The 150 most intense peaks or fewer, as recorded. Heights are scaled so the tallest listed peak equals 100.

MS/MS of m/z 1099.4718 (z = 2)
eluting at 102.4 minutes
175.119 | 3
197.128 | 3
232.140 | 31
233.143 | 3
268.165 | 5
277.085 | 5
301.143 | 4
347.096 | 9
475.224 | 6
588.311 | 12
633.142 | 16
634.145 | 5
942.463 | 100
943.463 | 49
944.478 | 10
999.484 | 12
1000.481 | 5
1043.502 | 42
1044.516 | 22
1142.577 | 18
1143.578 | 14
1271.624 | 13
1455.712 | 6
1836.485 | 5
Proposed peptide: ITAEDC[+45.9877]TM[+15.9949]EVTPGAEIQDGR
Certainty: 0.90
Modifications: methylthio (MMTS) blocking on C6 and oxidation on M8; Bond coverage: 8 of 19; Residues the ladder does not order: I1-M8, P12-E15, Q17-D18
Fragment assignments: 175.12 -> y1+ | 197.13 -> b2-H2O+ | 232.14 -> y2+ | 233.14 -> y2+ iso1 | 268.17 -> b3-H2O+ | 277.09 -> internal M[+15.9949]E | 475.22 -> y4+ | 588.31 -> y5+ | 942.46 -> y9+ | 943.46 -> y9+ iso1 | 1043.50 -> y10+ | 1142.58 -> y11+ | 1143.58 -> y11+ iso1 | 1271.62 -> y12+ | 1455.71 -> y14-CH4SO+

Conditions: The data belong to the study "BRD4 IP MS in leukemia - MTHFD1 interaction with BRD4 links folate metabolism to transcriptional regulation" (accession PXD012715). Sample species: Homo sapiens. Conditions of this sample: material: nuclear extract of leukemia cells; extract: BRD4 immunopurification, on-bead digest. Proteins were digested with trypsin. The measurements used Q Exactive as the mass spectrometer and HCD for fragmentation.